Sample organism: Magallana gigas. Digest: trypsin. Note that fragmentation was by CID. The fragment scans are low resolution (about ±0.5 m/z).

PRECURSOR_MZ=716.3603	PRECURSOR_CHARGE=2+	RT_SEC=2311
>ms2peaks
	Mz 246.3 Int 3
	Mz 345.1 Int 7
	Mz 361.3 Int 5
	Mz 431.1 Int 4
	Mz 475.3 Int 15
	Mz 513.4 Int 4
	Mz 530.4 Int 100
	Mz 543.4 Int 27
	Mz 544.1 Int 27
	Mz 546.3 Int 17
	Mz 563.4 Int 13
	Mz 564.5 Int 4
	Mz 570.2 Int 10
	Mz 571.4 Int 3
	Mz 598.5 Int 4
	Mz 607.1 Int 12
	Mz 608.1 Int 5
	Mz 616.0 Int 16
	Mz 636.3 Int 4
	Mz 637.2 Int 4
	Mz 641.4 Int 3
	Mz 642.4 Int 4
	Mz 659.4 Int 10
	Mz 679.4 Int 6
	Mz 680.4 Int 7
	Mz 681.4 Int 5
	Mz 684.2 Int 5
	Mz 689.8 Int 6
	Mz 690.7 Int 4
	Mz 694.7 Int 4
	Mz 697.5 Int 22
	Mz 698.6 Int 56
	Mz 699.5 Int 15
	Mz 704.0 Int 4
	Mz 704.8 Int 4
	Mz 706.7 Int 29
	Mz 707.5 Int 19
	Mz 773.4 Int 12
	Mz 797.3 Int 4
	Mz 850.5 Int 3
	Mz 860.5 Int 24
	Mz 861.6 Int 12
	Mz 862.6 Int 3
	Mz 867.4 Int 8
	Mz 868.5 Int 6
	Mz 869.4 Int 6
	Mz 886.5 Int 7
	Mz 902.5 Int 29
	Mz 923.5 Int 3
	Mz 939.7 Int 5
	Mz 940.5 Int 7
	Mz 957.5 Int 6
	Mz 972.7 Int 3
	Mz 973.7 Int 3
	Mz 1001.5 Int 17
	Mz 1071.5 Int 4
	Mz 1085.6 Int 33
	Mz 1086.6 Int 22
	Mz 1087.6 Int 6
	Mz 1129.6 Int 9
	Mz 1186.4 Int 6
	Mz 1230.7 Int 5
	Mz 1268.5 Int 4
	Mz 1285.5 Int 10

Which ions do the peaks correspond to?
y2 +VK	246.3
y3 +D	361.3
y4 +N	475.3
y5 +A	546.3
y8 +ENL	902.5
y9 +V	1001.5
y10 +Q	1129.6
y11 +T	1230.7
y11^2+	616.0
b5	530.4
b8 +ENL	886.5
b9 +A	957.5
b10 +N	1071.5
b11 +D	1186.4
y11-H2O^2+	607.1
b5-NH3	513.4
b8-NH3	869.4
b9-NH3	940.5
b12-NH3	1268.5
y6 or b6	659.4
y7 or b7	773.4

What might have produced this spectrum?
NSTQVENLANDVK
Confidence: firm, 99%

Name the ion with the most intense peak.
What appears at m/z 530.4 is b5, namely the first 5 residues (NSTQV), charge 1+.